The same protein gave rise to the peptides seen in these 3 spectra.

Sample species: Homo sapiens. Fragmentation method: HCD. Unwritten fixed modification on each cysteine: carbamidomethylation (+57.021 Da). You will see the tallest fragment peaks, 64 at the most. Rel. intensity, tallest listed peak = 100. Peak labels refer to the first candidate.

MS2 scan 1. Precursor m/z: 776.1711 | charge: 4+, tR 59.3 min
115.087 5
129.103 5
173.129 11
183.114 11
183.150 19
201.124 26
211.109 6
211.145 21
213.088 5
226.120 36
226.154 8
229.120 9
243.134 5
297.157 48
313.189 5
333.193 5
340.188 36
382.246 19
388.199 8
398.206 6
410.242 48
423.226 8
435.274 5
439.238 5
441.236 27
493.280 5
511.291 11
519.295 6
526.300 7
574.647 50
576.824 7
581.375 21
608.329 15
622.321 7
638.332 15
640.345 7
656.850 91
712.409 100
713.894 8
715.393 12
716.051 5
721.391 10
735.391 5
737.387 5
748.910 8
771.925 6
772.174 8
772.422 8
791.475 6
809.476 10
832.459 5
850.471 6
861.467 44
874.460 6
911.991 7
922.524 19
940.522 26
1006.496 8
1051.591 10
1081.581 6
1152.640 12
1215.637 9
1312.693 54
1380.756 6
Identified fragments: 333.193 -> y2 +WK, 638.332 -> y5 +GTF, 388.199 -> y6++ +H, 874.460 -> y7 +V, 1215.637 -> y10 +PML, 608.329 -> y10++, 1312.693 -> y11 +P, 656.850 -> y11++, 748.910 -> y13++ +AL, 861.467 -> y15++ +PQ, 574.647 -> y15+++, 911.991 -> y16++ +T, 1081.581 -> y19++ +PLE, 721.391 -> y19+++, 229.120 -> b2 +Q[+0.9840]V, 809.476 -> b7, 940.522 -> b8 +M, 519.295 -> b9++ +P, 1380.756 -> b12 +LET, 129.103 -> y1-H2O, 211.109 -> b2-H2O, 340.188 -> b6-NH3++, 791.475 -> b7-H2O, 201.124 -> a2, 183.150 -> internal PL-CO, 211.145 -> internal PL, 226.120 -> internal PQ, 226.154 -> internal PK, 243.134 -> internal LE, 297.157 -> internal PQA, 313.189 -> internal QAL, 398.206 -> internal TPQA, 410.242 -> internal PQAL, 439.238 -> internal LPPM, 441.236 -> internal PLET, 712.409 -> internal PKLELM
ID: Q[+0.9840]VPKLELMPLETPQALPPMLVHGTFWK, 0.99

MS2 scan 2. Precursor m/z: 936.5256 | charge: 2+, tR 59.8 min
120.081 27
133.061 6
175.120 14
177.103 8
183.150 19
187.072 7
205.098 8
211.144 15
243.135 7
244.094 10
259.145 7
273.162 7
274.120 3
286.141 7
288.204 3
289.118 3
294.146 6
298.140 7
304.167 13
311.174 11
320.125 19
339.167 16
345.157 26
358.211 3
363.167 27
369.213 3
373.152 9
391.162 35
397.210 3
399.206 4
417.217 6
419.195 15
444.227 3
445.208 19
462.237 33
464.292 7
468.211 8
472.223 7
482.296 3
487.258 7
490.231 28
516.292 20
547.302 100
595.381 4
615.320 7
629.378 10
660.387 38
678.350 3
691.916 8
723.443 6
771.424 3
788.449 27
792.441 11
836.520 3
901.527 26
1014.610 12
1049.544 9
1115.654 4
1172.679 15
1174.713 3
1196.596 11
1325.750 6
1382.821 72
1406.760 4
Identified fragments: 175.120 -> y1 +R, 547.302 -> y4 +PQF, 660.387 -> y5 +L, 788.449 -> y6 +Q, 901.527 -> y7 +L, 1014.610 -> y8 +L, 1115.654 -> y9 +T, 1172.679 -> y10 +G, 1382.821 -> y12 +PL, 691.916 -> y12++, 187.072 -> b2 +AD, 244.094 -> b3 +G, 391.162 -> b4 +F, 490.231 -> b5 +V, 1325.750 -> b13, 771.424 -> y6-NH3, 373.152 -> b4-H2O, 472.223 -> b5-H2O, 363.167 -> a4, 462.237 -> a5, 177.103 -> internal GF-CO, 183.150 -> internal PL-CO, 205.098 -> internal GF, 211.144 -> internal PL, 304.167 -> internal GFV, 320.125 -> internal DGF, 369.213 -> internal PLGT, 419.195 -> internal DGFV, 482.296 -> internal PLGTL, 595.381 -> internal PLGTLL, 120.081 -> Imm-F
ID: ADGFVPLGTLLQLPQFR, 0.99

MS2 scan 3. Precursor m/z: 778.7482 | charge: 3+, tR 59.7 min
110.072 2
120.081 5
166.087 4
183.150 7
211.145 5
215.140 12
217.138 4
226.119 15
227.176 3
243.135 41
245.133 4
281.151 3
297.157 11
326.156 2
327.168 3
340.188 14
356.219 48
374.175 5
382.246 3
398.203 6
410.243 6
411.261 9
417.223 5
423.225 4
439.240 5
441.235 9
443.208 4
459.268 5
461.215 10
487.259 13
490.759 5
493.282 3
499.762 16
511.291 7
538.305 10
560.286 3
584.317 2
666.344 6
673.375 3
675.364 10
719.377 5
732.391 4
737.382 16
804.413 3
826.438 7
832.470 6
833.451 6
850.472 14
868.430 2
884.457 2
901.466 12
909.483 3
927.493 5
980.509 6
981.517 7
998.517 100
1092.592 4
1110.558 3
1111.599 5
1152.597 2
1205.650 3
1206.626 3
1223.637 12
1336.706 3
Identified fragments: 166.087 -> y1 +F, 461.215 -> y4 +HGT, 560.286 -> y5 +V, 673.375 -> y6 +L, 804.413 -> y7 +M, 901.466 -> y8 +P, 998.517 -> y9 +P, 499.762 -> y9++, 1111.599 -> y10 +L, 243.135 -> b2 +LE, 356.219 -> b3 +L, 487.259 -> b4 +M, 584.317 -> b5 +P, 826.438 -> b7 +LE, 927.493 -> b8 +T, 1152.597 -> b10 +PQ, 1223.637 -> b11 +A, 1336.706 -> b12 +L, 443.208 -> y4-H2O, 980.509 -> y9-H2O, 490.759 -> y9-H2O++, 909.483 -> b8-H2O, 1206.626 -> b11-NH3, 215.140 -> a2, 459.268 -> a4, 183.150 -> internal PL-CO, 211.145 -> internal PL, 217.138 -> internal LM-CO, 226.119 -> internal PQ, 245.133 -> internal LM, 297.157 -> internal PQA, 326.156 -> internal PPM, 327.168 -> internal TPQ, 340.188 -> internal PLE, 374.175 -> internal ELM, 398.203 -> internal TPQA, 410.243 -> internal PQAL, 439.240 -> internal LPPM, 441.235 -> internal PLET, 538.305 -> internal PPMLV, 666.344 -> internal PLETPQ, 675.364 -> internal PPMLVH, 110.072 -> Imm-H, 120.081 -> Imm-F, 981.517 -> y9-H2O M+1
ID: LELMPLETPQALPPMLVHGTF, 0.99

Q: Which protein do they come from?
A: tRNA 2'-phosphotransferase 1 (TRPT1, Q86TN4).

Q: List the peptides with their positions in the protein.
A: ADGFVPLGTLLQLPQFR (52-68), QVPKLELMPLETPQALPPMLVHGTFWK (109-135), LELMPLETPQALPPMLVHGTF (113-133).

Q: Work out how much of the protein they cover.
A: 44 of its 253 residues (17%).